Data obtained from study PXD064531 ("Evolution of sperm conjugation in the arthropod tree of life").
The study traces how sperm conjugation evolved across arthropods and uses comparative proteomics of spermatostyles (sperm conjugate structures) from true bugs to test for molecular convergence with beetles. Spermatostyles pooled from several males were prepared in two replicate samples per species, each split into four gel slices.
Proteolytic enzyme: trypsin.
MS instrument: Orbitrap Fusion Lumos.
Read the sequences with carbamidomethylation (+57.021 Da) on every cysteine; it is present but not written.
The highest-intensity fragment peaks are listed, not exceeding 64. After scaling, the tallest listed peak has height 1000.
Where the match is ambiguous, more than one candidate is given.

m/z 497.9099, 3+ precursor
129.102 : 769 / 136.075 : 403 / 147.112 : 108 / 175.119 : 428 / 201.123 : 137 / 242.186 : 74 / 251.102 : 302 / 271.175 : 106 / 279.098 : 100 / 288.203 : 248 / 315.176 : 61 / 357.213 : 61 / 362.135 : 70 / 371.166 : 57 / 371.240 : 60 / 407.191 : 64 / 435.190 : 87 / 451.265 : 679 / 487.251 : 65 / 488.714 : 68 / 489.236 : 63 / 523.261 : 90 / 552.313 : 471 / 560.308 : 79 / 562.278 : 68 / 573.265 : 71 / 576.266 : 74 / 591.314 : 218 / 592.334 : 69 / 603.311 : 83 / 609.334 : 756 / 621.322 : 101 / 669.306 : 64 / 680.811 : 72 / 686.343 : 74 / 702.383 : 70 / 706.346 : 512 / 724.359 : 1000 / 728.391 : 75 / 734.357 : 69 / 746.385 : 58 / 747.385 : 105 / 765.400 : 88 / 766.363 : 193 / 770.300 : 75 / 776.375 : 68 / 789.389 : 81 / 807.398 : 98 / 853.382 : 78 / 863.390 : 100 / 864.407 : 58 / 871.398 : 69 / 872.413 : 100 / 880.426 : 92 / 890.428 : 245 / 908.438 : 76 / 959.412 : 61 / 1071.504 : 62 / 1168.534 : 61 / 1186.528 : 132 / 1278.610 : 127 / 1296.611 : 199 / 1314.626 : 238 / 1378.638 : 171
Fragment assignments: 175.119 y1, 288.203 y2, 451.265 y3, 552.313 y4, 609.334 y5, 724.359 y6, 871.398 y7, 1378.638 y11, 242.186 b2, 357.213 b3, 621.322 b5, 271.175 y2-NH3, 706.346 y6-H2O, 807.398 y7-CH4SO, 853.382 y7-H2O, 1071.504 y9-CH4SO, 1186.528 y10-CH4SO, 1314.626 y11-CH4SO, 680.811 y11-H2O++, 603.311 b5-H2O, 251.102 internal DY-CO, 279.098 internal DY, 407.191 internal KDY, 136.075 immonium Y
Peptide matches: {"LKDYTM[Oxidation]DGTYIR": "99%"}
Matched intensity: 59%; Bonds covered: 10 of 11; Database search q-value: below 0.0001; Protein match: Pyruvate kinase (g.25095, A0A1B6G1K6); Location: 54-65; Order not fixed by the main ion series: Y4-T5